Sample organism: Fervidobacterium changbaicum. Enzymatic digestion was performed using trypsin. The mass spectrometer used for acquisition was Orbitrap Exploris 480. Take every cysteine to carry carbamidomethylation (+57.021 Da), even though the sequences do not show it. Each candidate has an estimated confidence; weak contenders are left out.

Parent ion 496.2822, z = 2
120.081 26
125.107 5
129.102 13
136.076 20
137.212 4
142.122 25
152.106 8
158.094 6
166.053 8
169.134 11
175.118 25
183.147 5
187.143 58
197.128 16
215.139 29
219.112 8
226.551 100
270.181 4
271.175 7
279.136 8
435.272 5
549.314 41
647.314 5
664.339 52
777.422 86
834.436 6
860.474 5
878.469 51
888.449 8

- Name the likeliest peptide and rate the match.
  * LTLDNFIR, probability 99%

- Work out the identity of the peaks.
  * 120.081 = immonium F
* 158.094 = y1-17
* 175.118 = y1
* 187.143 = a2
* 197.128 = b2-18
* 215.139 = b2
* 271.175 = y2-17
* 435.272 = y3
* 549.314 = y4
* 647.314 = y5-17
* 664.339 = y5
* 777.422 = y6
* 878.469 = y7

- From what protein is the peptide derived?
  Carbohydrate ABC transporter permease (CBS1_00560, A0ABX5QVC6), residues 57 to 64.

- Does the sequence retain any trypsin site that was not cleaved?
  Count: 0.

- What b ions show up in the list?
  b2.

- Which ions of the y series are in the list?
  y1, y3, y4, y5, y6 and y7.